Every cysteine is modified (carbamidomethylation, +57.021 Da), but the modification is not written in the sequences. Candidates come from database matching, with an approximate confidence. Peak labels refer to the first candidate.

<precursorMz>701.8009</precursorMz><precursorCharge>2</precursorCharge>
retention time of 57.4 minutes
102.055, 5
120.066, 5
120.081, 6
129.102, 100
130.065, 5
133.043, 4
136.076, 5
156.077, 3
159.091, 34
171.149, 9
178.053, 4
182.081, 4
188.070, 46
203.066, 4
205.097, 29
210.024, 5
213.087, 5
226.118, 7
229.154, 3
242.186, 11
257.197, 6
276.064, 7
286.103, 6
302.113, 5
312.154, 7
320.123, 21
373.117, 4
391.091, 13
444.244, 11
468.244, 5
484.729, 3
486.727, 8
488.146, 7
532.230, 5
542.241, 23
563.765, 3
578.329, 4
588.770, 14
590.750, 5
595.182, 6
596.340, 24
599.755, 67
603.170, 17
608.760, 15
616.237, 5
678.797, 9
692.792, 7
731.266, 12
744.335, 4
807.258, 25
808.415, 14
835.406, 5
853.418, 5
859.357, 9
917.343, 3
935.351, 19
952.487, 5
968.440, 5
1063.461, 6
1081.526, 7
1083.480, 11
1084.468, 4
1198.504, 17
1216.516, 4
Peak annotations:
* 133.04 = imm. C(cam)
* 159.09 = imm. W
* 205.10 = y1
* 213.09 = int. PD
* 242.19 = int. IK
* 257.20 = int. KK
* 276.06 = int. DC
* 302.11 = y2-H2O
* 312.15 = a3
* 320.12 = y2
* 373.12 = int. PDC
* 391.09 = int. DCD
* 468.24 = b4
* 484.73 = b8(2+)
* 488.15 = int. PDCD
* 532.23 = y8(2+)
* 542.24 = b9(2+)
* 578.33 = b5-H2O
* 588.77 = y9(2+)
* 590.75 = b10-H2O(2+)
* 595.18 = y4
* 596.34 = b5
* 599.76 = b10(2+)
* 603.17 = int. PDCDD
* 692.79 = p-H2O(2+)
* 807.26 = y6
* 808.42 = b7
* 917.34 = y7-H2O
* 935.35 = y7
* 968.44 = b8
* 1063.46 = y8
* 1083.48 = b9
* 1198.50 = b10
First choice: [Gln->pyro-Glu]-QDIKKPDCDDW (99%)
Chemical formula: C60H87N15O22S
Calculated monoisotopic mass: 1401.5871 Da
Intensity explained: 57%
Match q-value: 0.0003
Protein's organism: Homo sapiens

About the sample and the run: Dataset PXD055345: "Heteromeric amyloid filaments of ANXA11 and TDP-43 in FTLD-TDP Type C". The sample originates from Homo sapiens. Sarkosyl-insoluble filaments were extracted from cortex of individuals with FTLD-TDP Type C and analysed by chymotryptic peptide mass spectrometry. The aim was to identify the proteins that make up the filaments, including ANXA11 together with TDP-43. Runs are STAGE-tip peptide fractions from two individuals. The sample: material: prefrontal cortex, sarkosyl-insoluble filament extract; clinical group: FTLD-TDP type C; extract: sarkosyl-insoluble, chymotrypsin digest; fraction: 1. Protease: chymotrypsin. Data were collected with HCD fragmentation on Q Exactive Plus.